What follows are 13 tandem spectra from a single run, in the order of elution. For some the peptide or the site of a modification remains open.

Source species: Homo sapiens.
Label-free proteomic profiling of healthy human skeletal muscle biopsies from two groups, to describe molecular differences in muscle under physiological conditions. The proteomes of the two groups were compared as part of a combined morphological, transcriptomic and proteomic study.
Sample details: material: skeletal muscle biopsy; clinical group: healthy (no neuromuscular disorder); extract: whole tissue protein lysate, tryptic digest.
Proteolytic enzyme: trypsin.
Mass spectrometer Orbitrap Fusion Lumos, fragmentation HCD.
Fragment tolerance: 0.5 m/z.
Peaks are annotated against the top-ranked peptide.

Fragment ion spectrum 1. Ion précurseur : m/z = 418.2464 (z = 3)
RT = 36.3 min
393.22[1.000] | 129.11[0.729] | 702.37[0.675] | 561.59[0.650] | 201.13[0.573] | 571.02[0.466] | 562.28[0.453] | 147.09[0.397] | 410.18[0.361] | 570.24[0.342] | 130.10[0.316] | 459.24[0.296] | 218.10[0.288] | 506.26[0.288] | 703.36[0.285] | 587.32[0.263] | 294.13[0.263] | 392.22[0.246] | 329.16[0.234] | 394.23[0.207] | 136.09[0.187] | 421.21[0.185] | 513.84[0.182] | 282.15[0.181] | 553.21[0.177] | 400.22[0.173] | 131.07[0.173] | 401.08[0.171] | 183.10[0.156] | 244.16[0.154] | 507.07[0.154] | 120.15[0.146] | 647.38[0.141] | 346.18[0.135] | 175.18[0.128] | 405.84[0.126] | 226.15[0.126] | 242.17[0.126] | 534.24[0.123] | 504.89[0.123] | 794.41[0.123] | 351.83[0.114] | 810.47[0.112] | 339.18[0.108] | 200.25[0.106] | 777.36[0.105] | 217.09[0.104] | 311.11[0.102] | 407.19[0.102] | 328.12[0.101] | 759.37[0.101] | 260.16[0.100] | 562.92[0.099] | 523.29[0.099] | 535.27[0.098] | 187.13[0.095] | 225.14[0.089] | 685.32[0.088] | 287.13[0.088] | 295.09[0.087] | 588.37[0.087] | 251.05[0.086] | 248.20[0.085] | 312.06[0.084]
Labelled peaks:
  147.09 y1
  218.10 y2
  346.18 y3
  459.24 y4
  587.32 y5
  294.13 y5++
  702.37 y6
  351.83 y6++
  506.26 y9++
  570.24 y10++
  242.17 b2
  339.18 b3
  794.41 b7
  129.11 y1-H2O
  201.13 y2-NH3
  328.12 y3-H2O
  329.16 y3-NH3
  311.11 a3
  588.37 y5 isotope
  703.36 y6 isotope
Proposed peptide: LQD(-h2o)LVDKLQAK [90%]

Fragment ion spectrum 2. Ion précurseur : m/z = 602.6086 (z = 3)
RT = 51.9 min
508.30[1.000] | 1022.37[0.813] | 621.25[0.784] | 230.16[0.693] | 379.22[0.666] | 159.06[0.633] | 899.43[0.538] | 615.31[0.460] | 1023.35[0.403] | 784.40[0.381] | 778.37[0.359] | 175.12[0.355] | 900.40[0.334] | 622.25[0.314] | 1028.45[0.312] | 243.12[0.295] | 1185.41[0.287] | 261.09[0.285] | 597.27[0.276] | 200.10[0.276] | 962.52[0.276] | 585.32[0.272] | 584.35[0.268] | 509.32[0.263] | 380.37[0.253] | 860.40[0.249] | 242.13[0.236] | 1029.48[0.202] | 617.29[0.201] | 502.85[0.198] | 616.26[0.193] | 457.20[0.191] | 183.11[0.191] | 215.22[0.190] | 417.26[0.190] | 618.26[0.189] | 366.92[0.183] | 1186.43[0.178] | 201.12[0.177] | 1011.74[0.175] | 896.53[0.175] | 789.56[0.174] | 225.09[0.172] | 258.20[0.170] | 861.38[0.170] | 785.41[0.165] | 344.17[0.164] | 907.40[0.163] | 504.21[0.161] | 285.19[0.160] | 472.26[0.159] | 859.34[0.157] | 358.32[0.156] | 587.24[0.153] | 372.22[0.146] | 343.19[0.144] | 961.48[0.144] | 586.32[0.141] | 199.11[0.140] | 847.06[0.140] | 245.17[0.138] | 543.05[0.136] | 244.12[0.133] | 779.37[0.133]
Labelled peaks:
  175.12 y1
  379.22 y3
  508.30 y4
  621.25 y5
  784.40 y6
  899.43 y7
  1028.45 y8
  457.20 b4
  615.31 b6
  778.37 b7
  907.40 b8
  1022.37 b9
  1185.41 b10
  502.85 b9-H2O++
  584.35 b10-H2O++
  509.32 y4 isotope
  616.26 b6 isotope
  622.25 y5 isotope
  779.37 b7 isotope
  785.41 y6 isotope
  900.40 y7 isotope
  1023.35 b9 isotope
  1029.48 y8 isotope
  1186.43 b10 isotope
Proposed peptide: N(deam)RGQGTYEDYLEGFR [65%]; or NRGQ(deam)GTYEDYLEGFR [35%]

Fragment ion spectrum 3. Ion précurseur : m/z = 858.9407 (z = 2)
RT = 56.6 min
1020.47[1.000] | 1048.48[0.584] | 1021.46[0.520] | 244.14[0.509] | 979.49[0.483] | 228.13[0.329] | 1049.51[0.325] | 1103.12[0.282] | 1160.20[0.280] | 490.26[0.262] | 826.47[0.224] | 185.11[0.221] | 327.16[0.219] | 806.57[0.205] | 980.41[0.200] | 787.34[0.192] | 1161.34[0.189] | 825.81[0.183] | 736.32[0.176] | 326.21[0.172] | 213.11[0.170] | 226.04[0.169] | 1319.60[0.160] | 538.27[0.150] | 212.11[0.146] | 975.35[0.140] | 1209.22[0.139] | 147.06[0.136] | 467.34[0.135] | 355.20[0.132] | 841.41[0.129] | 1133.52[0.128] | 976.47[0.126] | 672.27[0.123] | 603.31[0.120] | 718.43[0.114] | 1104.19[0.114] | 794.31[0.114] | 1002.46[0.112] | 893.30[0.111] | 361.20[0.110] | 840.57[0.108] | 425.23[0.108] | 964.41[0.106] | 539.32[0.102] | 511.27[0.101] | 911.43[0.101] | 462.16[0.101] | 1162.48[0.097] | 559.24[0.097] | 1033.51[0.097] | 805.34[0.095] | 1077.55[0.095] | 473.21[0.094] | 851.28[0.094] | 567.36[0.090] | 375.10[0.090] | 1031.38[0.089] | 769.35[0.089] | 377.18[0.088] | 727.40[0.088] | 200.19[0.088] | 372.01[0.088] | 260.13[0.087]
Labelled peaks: nothing assigned
Proposed peptide: not identified

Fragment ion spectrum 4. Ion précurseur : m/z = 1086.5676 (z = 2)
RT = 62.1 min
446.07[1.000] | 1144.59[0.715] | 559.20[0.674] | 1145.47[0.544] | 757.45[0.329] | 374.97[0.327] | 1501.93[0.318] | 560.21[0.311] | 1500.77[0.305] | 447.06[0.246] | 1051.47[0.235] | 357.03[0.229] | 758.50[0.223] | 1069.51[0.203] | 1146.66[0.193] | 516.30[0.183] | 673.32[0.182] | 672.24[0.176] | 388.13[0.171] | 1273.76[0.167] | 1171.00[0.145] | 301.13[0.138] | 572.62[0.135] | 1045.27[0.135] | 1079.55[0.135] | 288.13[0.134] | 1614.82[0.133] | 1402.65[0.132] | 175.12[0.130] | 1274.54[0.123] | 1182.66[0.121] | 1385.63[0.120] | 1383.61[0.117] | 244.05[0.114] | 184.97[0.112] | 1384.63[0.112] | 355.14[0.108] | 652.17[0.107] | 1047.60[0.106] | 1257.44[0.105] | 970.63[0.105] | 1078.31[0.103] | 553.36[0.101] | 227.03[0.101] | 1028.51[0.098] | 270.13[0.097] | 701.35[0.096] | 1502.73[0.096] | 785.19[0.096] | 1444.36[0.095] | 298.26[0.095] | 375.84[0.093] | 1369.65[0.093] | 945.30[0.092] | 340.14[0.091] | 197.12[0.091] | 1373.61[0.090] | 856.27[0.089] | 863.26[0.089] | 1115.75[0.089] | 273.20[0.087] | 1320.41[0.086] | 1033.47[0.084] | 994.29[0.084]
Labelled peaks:
  388.13 y4
  516.30 y5
  1047.60 y10
  1144.59 y11
  1273.76 y12
  701.35 y13++
  1500.77 y14
  374.97 b4
  446.07 b5
  559.20 b6
  672.24 b7
  1028.51 b10
  273.20 y3-H2O
  357.03 b4-H2O
  375.84 b4 isotope
  447.06 b5 isotope
  560.21 b6 isotope
  1145.47 y11 isotope
  1501.93 y14 isotope
Proposed peptide: (fo)-DSSGALIVQEPPSFVTKPGSK [85%]

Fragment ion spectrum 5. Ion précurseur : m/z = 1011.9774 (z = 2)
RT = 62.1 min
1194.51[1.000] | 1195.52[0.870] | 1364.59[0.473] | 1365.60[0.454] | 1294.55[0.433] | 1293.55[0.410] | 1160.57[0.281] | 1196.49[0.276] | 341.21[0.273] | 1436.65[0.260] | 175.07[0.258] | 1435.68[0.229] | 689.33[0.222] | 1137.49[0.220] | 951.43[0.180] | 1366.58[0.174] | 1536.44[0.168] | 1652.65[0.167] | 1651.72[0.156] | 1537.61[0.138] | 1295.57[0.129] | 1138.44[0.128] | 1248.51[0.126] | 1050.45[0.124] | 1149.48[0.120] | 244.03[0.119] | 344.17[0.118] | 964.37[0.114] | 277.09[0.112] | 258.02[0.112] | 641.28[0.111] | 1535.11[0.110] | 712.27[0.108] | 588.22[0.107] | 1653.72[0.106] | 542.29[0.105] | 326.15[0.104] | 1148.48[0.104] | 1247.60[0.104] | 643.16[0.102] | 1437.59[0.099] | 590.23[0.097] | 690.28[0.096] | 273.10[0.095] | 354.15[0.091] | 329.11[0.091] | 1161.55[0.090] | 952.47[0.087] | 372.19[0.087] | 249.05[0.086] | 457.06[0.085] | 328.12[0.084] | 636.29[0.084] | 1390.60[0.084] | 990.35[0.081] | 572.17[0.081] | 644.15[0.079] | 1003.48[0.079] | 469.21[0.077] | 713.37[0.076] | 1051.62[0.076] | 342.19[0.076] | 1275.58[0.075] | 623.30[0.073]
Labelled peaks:
  175.07 y1
  590.23 y5
  689.33 y6
  951.43 y8
  1050.45 y9
  1137.49 y10
  1194.51 y11
  1293.55 y12
  1364.59 y13
  1435.68 y14
  1651.72 y16
  273.10 b4
  372.19 b5
  588.22 b7
  572.17 y5-H2O
  1275.58 y12-H2O
  354.15 b5-H2O
  469.21 b6-H2O
  641.28 b8-H2O
  712.27 b9-H2O
  344.17 a5 or y3-NH3
  690.28 y6 isotope
  952.47 y8 isotope
  1051.62 y9 isotope
  1138.44 y10 isotope
  1195.52 y11 isotope
  1365.60 y13 isotope
  1652.65 y16 isotope
Proposed peptide: GTGGVDTAAVGSVFDVS(fo)NADR [85%]

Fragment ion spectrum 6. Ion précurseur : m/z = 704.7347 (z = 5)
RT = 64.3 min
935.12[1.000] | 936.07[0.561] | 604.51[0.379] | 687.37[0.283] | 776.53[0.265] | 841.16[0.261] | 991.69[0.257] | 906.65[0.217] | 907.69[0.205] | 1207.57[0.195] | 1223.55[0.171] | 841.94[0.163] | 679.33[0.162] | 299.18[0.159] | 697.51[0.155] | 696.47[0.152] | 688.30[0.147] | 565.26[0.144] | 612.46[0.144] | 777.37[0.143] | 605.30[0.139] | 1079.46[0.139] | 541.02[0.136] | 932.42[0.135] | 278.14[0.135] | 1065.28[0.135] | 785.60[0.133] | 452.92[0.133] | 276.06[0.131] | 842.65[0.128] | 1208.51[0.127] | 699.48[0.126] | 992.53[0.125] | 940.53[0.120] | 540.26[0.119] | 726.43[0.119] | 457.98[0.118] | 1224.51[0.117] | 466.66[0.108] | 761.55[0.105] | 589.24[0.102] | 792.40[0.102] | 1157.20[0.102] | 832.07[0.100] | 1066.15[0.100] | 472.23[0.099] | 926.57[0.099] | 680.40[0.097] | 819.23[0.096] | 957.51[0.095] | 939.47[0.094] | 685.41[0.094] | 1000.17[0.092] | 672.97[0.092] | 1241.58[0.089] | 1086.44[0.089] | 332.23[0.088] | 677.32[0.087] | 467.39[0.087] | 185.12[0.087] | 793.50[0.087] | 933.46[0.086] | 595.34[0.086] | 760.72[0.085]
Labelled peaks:
  278.14 y2
  957.51 y8
  1086.44 y9
  1223.55 y10
  612.46 y10++
  697.51 y12++
  776.53 y14++
  841.16 y15++
  906.65 y16++
  991.69 y18++
  1065.28 y19++
  1157.20 y21++
  332.23 b2
  589.24 b4
  819.23 b6
  932.42 b7
  466.66 b7++
  1079.46 b8
  540.26 b8++
  1207.57 b9
  604.51 b9++
  696.47 b11++
  939.47 y8-H2O
  935.12 y17++ or y25+++
  933.46 b7 isotope
  1208.51 b9 isotope
  1224.51 y10 isotope
Proposed peptide: (fo)-FRC(cam)PETLFQPSFIGMESAGIHETTYNSIMK [65%]

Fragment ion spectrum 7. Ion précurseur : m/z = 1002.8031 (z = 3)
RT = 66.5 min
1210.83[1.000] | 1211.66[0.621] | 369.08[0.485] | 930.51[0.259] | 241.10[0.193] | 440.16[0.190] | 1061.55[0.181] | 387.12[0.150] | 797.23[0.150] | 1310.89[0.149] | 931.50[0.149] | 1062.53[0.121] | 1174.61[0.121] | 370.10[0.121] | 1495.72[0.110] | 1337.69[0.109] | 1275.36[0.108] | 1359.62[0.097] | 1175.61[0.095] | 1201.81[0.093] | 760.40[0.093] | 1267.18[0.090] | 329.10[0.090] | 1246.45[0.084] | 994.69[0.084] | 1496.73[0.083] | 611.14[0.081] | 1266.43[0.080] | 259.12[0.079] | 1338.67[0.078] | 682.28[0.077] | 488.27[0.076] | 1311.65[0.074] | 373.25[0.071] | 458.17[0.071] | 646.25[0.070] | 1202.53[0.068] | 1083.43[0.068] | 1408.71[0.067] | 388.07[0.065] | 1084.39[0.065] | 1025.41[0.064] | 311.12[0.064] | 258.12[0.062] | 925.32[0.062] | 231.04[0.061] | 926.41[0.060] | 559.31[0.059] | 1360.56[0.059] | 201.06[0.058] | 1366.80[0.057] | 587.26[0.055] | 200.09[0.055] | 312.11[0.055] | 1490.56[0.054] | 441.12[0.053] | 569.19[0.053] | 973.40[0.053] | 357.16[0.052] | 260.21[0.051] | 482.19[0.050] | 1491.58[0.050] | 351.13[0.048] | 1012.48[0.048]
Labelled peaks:
  373.25 y3
  488.27 y4
  559.31 y5
  646.25 y6
  760.40 y7
  930.51 y9
  1061.55 y10
  1174.61 y11
  1337.69 y12
  1408.71 y13
  1495.72 y14
  1025.41 y19++
  1210.83 y23++
  1275.36 y24++
  1310.89 y25++
  259.12 b2
  387.12 b3
  458.17 b4
  587.26 b5
  973.40 b18++
  1201.81 y23-H2O++
  241.10 b2-H2O
  369.08 b3-H2O
  440.16 b4-H2O
  569.19 b5-H2O
  231.04 a2
  931.50 y9 isotope
  1062.53 y10 isotope
  1175.61 y11 isotope
  1338.67 y12 isotope
  1496.73 y14 isotope
Proposed peptide: EEQAEPDGTEEAD(-h2o)KSAYLMGLNSADLLK [40%]; or EEQAEPDGTE(-h2o)EADKSAYLMGLNSADLLK [15%]; or EEQAEPDGTEE(-h2o)ADKSAYLMGLNSADLLK [15%]; or EEQAEPD(-h2o)GTEEADKSAYLMGLNSADLLK [15%]

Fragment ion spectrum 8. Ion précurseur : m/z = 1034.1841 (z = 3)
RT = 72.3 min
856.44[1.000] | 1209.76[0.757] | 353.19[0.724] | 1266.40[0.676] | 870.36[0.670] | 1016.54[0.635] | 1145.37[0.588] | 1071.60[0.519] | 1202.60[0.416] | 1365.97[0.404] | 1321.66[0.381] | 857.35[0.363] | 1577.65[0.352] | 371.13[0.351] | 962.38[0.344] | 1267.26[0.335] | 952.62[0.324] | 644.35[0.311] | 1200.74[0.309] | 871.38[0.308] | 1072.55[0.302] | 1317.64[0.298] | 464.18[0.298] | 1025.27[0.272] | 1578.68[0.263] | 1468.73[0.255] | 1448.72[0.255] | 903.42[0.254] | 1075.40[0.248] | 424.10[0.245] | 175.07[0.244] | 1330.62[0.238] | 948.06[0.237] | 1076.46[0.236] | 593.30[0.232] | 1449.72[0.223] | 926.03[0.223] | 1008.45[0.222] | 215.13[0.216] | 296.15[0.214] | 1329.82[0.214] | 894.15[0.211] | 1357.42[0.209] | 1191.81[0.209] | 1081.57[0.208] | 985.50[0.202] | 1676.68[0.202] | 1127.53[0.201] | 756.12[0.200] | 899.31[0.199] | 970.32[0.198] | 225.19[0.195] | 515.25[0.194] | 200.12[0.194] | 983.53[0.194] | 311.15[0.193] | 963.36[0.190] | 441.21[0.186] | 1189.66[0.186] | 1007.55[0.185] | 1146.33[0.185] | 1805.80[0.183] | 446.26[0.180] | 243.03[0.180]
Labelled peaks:
  175.07 y1
  644.35 y6
  856.44 y8
  1071.60 y10
  1202.60 y11
  1317.64 y12
  1448.72 y13
  1577.65 y14
  1676.68 y15
  903.42 y16++
  952.62 y17++
  1016.54 y18++
  1145.37 y20++
  1209.76 y21++
  1266.40 y22++
  1330.62 y23++
  1365.97 y24++
  243.03 b2
  371.13 b3
  894.15 y16-H2O++
  1007.55 y18-H2O++
  353.19 b3-H2O
  424.10 b4-H2O
  215.13 a2
  857.35 y8 isotope
  1072.55 y10 isotope
  1449.72 y13 isotope
  1578.68 y14 isotope
Proposed peptide: ELQAQLQEQ(deam)QVQVEMDMSKPDLTAALR [30%]; or ELQAQLQ(deam)EQQVQVEMDMSKPDLTAALR [25%]; or ELQAQLQEQQVQ(deam)VEMDMSKPDLTAALR [25%]; or ELQAQLQEQQ(deam)VQVEMDMSKPDLTAALR [10%]

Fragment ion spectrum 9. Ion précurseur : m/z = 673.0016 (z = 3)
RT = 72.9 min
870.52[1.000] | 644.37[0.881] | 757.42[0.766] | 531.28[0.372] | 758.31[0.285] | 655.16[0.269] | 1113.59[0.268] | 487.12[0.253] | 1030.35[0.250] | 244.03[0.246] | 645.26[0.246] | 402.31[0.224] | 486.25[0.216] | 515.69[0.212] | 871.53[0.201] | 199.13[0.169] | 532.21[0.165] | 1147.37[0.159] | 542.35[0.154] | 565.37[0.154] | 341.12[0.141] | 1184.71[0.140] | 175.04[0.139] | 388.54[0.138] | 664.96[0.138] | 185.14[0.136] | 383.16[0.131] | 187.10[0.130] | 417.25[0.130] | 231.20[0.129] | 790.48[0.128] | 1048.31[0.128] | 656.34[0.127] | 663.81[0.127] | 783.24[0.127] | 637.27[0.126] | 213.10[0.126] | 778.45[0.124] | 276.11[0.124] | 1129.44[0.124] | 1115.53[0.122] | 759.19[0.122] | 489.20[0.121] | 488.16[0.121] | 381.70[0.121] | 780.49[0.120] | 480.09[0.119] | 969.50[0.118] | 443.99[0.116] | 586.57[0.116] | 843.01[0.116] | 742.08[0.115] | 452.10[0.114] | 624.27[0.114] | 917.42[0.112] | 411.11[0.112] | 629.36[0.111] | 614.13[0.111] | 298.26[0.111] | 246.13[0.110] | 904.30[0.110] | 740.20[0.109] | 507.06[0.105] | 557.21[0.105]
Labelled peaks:
  175.04 y1
  402.31 y3
  531.28 y4
  644.37 y5
  757.42 y6
  870.52 y7
  969.50 y8
  1113.59 y10
  1184.71 y11
  480.09 b2
  904.30 b7
  1048.31 b9
  1147.37 b10
  1030.35 b9-H2O
  515.69 b9-H2O++
  1129.44 b10-H2O
  565.37 b10-H2O++
  452.10 a2
  532.21 y4 isotope
  645.26 y5 isotope
  758.31 y6 isotope
  871.53 y7 isotope
Proposed peptide: AC(gsh)ANPAAGSVILLENLR [90%]

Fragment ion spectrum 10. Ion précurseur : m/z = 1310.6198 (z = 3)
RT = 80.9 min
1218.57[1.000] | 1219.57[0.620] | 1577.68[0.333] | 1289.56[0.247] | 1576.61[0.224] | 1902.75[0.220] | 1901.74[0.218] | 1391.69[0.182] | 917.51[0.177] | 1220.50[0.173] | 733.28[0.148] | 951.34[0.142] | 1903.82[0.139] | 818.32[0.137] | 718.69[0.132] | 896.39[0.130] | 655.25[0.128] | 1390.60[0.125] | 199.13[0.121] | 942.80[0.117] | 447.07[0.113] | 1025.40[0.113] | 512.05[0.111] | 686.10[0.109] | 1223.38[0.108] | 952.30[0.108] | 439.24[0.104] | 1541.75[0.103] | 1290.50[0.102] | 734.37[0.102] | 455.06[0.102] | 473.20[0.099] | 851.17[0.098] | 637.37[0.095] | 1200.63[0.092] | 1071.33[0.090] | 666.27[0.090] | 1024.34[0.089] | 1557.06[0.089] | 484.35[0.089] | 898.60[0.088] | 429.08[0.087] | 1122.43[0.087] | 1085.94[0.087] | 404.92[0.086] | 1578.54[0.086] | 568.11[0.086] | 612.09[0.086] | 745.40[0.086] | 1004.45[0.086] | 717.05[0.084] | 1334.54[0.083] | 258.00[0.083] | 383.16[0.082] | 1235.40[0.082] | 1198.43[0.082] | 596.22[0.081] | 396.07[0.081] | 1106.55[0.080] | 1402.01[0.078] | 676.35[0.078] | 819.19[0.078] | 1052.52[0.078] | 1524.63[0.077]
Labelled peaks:
  439.24 y3
  568.11 y4
  655.25 y5
  818.32 y6
  917.51 y7
  1218.57 y10
  1289.56 y11
  1390.60 y12
  1576.61 y14
  951.34 y17++
  473.20 b4
  733.28 b6
  896.39 b7
  1024.34 b8
  1524.63 b13
  199.13 b2-NH3
  455.06 b4-H2O
  1334.54 b11-H2O
  819.19 y6 isotope
  1219.57 y10 isotope
  1290.50 y11 isotope
Proposed peptide: SQQEM(ox)LYQTQVTAFVQ(deam)EPKVGETAPGFVYSEYEK at M+1 [45%]; or SQQEM(ox)LYQTQVTAFVQEPKVGETAPGFVYSEYEK at M+2 [40%]; or SQQEM(ox)LYQ(deam)TQVTAFVQEPKVGETAPGFVYSEYEK at M+1 [5%]

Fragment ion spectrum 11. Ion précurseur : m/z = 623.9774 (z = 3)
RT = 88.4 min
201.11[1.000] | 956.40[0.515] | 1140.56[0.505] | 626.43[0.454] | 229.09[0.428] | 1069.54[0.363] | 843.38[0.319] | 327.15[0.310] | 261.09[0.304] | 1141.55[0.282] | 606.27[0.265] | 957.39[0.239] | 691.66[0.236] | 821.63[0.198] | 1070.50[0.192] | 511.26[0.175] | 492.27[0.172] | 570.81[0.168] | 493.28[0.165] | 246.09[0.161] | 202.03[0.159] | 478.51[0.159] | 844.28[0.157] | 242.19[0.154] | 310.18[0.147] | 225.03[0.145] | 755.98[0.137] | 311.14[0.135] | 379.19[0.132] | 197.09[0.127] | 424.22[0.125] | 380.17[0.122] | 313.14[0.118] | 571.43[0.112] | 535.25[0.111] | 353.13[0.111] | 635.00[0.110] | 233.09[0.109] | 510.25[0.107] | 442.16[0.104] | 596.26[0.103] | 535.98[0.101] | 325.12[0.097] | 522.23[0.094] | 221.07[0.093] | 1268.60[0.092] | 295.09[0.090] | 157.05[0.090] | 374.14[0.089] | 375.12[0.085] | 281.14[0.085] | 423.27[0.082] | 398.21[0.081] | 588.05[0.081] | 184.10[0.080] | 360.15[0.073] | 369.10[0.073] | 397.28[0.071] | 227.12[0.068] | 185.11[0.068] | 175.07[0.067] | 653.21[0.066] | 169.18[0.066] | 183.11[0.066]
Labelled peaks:
  175.07 y1
  246.09 y2
  522.23 y4
  843.38 y7
  956.40 y8
  1069.54 y9
  535.25 y9++
  1140.56 y10
  570.81 y10++
  1268.60 y11
  635.00 y11++
  691.66 y12++
  755.98 y13++
  821.63 y14++
  229.09 b2
  360.15 b3
  606.27 b11++
  157.05 y1-H2O
  201.11 a2
  844.28 y7 isotope
  957.39 y8 isotope
  1070.50 y9 isotope
  1141.55 y10 isotope
Proposed peptide: DLMELQALID(-h2o)SHFEAR [75%]; or DLMELQALIDS(-h2o)HFEAR [15%]

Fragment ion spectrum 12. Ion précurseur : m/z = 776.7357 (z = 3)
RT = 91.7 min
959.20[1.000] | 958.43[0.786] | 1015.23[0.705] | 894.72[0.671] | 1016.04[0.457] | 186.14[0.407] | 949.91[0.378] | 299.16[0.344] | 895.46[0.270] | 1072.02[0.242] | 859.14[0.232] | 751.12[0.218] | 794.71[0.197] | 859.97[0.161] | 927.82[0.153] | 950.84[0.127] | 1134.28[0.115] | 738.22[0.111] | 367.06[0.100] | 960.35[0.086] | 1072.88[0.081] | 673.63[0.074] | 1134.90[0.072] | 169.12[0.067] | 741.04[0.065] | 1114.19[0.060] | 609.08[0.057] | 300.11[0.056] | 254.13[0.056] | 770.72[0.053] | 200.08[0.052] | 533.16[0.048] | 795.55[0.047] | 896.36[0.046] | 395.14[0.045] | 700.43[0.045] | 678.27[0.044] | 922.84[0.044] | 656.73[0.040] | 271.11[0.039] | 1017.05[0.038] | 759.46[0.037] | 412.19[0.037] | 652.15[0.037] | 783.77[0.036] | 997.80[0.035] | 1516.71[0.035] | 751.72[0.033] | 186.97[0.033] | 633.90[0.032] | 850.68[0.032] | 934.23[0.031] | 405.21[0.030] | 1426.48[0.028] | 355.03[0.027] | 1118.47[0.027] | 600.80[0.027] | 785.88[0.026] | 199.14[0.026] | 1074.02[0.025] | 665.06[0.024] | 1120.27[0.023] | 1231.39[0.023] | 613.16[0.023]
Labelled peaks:
  405.21 y3
  533.16 y4
  609.08 y10++
  673.63 y11++
  738.22 y12++
  794.71 y13++
  859.14 y14++
  894.72 y15++
  959.20 y16++
  1015.23 y17++
  1072.02 y18++
  186.14 b2
  299.16 b3
  412.19 b4
  949.91 y16-H2O++
  169.12 b2-NH3
  395.14 b4-NH3
Proposed peptide: ANLLQ(deam)AEIEELRATLEQTER [75%]; or ANLLQAEIEELRATLEQ(deam)TER [10%]

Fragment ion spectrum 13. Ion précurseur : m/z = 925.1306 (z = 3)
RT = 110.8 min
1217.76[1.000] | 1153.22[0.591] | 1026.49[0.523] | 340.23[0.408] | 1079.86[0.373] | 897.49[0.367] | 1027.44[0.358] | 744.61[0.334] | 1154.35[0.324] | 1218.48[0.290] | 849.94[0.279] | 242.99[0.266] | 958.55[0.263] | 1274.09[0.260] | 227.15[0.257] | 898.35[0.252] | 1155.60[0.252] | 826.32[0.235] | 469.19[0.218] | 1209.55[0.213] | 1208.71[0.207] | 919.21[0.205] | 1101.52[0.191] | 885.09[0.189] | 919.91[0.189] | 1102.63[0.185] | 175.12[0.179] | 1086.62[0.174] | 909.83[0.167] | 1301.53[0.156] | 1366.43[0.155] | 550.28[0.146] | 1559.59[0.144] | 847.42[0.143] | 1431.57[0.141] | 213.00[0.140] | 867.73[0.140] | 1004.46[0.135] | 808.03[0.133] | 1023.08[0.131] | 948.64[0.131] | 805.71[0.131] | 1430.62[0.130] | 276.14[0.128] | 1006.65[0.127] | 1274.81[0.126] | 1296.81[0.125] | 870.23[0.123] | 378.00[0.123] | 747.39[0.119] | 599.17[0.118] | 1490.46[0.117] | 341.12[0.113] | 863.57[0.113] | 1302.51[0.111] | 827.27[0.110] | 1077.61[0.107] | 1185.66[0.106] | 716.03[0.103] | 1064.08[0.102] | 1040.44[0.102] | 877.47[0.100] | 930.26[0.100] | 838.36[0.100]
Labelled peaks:
  175.12 y1
  550.28 y4
  826.32 y6
  897.49 y7
  1026.49 y8
  1301.53 y10
  1430.62 y11
  716.03 y11++
  1559.59 y12
  958.55 y15++
  1079.86 y17++
  1153.22 y18++
  1217.76 y19++
  1274.09 y20++
  849.94 y20+++
  227.15 b2
  340.23 b3
  469.19 b4
  1101.52 b9
  1208.71 y19-H2O++
  919.21 parent-H2O+++
  827.27 y6 isotope
  898.35 y7 isotope
  1027.44 y8 isotope
  1302.51 y10 isotope
  1431.57 y11 isotope
Proposed peptide: (fo)-VVIEFNKDQLEEFKEAFELFDR [85%]